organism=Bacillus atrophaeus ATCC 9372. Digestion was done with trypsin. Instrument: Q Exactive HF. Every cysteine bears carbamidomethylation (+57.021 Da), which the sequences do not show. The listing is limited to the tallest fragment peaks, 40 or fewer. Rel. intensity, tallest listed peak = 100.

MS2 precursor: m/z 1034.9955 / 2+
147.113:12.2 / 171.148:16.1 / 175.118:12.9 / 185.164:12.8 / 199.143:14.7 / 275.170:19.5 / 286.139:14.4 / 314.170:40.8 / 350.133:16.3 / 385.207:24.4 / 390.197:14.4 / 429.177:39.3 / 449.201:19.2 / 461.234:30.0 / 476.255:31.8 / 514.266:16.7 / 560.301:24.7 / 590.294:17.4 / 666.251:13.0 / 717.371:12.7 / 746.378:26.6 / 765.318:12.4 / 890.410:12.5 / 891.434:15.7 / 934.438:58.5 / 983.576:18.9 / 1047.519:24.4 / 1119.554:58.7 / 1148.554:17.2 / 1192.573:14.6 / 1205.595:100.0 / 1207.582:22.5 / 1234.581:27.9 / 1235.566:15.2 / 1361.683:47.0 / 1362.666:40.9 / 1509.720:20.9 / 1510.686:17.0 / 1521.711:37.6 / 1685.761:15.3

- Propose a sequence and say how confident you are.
  VVDAYCGVGTIGMWVADGAK
Confidence in the match: 0.99

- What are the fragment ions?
  147.113 y1 +K, 275.170 y3 +GA, 390.197 y4 +D, 461.234 y5 +A, 560.301 y6 +V, 746.378 y7 +W, 934.438 y9 +GM, 1047.519 y10 +I, 1205.595 y12 +GT, 1361.683 y14 +GV, 1521.711 y15 +C, 199.143 b2 +VV, 314.170 b3 +D, 385.207 b4 +A, 765.318 b7 +YCG, 1192.573 b12, 171.148 a2, 286.139 VDA internal, 350.133 DAY internal, 449.201 VDAY internal

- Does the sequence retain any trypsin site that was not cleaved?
  Count: 0.